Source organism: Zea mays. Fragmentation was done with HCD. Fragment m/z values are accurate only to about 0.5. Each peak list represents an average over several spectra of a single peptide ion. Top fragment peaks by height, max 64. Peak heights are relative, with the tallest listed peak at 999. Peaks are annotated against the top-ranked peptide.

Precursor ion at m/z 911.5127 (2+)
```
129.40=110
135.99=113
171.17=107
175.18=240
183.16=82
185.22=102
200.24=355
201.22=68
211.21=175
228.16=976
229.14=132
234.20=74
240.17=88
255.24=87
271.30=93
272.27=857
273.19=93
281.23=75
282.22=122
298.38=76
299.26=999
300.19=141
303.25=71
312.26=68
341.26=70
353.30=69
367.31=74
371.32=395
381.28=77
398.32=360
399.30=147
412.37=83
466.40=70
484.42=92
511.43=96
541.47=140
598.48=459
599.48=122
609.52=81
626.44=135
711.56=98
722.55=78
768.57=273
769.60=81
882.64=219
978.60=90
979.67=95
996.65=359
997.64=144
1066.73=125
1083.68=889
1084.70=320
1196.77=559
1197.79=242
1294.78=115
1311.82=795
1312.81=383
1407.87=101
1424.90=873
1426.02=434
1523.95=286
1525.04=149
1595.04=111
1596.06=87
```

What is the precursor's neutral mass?
Neutral mass = 2 × (m/z − 1.00728) = 1821.011 Da.

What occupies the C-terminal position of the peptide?
R, that is, arginine.

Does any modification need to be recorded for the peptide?
No.

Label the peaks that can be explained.
175.18 = y1 | 200.24 = a2 | 211.21 = b2-NH3 | 228.16 = b2 | 255.24 = y2-NH3 | 271.30 = a3 | 272.27 = y2 | 281.23 = b3-H2O | 282.22 = b3-NH3 | 299.26 = b3 | 353.30 = y3-H2O | 371.32 = y3 | 381.28 = b4-NH3 | 398.32 = b4 | 466.40 = y4-H2O | 484.42 = y4 | 511.43 = b5 | 541.47 = y5 | 598.48 = y6 | 599.48 = y6 isotope | 609.52 = b6-NH3 | 626.44 = b6 | 711.56 = y7 | 722.55 = b7-NH3 | 768.57 = y8 | 769.60 = y8 isotope | 882.64 = y9 | 978.60 = y10-H2O | 979.67 = y10-NH3 | 996.65 = y10 | 997.64 = y10 isotope | 1066.73 = y11-NH3 | 1083.68 = y11 | 1084.70 = y11 isotope | 1196.77 = y12 | 1197.79 = y12 isotope | 1294.78 = y13-NH3 | 1311.82 = y13 | 1312.81 = y13 isotope | 1407.87 = y14-NH3 | 1424.90 = y14 | 1426.02 = y14 isotope | 1523.95 = y15 | 1525.04 = y15 isotope | 1595.04 = y16 | 1596.06 = y16 isotope

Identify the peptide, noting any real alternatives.
NLAVLDLSNNGLGGIVPR - secure, 99%

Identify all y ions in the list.
y1, y2, y3, y4, y5, y6, y7, y8, y9, y10, y11, y12, y13, y14, y15 and y16.

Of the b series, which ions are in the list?
b2, b3, b4, b5 and b6.

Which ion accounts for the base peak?
You are looking at b3 at m/z 299.26, which corresponds to the first 3 residues (NLA), charge 1+.